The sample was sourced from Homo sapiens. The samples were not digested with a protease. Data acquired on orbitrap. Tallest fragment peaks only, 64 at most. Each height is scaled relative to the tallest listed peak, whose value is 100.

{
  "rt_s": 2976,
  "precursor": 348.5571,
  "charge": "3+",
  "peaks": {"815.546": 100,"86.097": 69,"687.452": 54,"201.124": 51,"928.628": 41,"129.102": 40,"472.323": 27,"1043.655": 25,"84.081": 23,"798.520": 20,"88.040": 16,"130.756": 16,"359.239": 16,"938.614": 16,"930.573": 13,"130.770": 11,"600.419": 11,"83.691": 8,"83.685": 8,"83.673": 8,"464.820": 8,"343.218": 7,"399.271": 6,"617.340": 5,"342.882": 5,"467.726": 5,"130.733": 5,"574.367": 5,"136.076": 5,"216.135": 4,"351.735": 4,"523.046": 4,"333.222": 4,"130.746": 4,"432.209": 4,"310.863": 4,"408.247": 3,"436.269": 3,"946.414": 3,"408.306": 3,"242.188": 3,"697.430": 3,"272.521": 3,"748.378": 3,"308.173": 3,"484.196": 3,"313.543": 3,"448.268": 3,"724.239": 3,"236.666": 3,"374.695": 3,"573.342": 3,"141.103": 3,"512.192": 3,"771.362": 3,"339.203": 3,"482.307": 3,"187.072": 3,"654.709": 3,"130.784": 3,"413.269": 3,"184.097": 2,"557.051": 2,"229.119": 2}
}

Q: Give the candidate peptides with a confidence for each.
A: DIKSKIRAL - secure, 99%

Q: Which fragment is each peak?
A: K-NH3 immonium 84.081; L/I immonium 86.097; a1 88.040; a2 201.124; internal KS 216.135; b2 229.119; y4(2+) 236.666; internal IK 242.188; y7(3+) 272.521; b3-H2O 339.203; precursor-NH3(3+) 342.882; b6(2+) 343.218; y3 359.239; y7-H2O(2+) 399.271; b8-NH3(2+) 448.268; y8(2+) 464.820; y4 472.323; y5 600.419; y6 687.452; y7-NH3 798.520; y7 815.546; y8 928.628; precursor 1043.655